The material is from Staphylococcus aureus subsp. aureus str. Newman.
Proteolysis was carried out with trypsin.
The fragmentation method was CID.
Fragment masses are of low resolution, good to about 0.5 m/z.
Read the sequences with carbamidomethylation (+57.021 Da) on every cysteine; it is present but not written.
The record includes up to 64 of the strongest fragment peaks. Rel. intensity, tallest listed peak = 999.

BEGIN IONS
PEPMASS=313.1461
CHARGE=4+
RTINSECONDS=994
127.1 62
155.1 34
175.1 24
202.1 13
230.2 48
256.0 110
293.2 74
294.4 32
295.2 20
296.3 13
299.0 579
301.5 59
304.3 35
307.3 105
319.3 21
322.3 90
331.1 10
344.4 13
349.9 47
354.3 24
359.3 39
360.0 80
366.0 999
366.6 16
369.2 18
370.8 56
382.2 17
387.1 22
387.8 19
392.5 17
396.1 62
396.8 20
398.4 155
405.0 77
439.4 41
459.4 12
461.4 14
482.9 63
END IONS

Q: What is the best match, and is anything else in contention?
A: GPMSHGSHFHR, 0.99

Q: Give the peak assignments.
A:
  175.1 y(1)
  299.0 y(4)++
  370.8 y(6)++
  439.4 y(7)++
  482.9 y(8)++
  322.3 y(8)+++
  366.0 y(9)+++
  398.4 y(10)+++
  155.1 b(2)
  256.0 b(5)++
  360.0 y(9)-H2O+++
  127.1 a(2)

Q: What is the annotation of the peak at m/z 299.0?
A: The ion y(4)++ gives the peak at m/z 299.0; it corresponds to the last 4 residues (HFHR), charge 2+.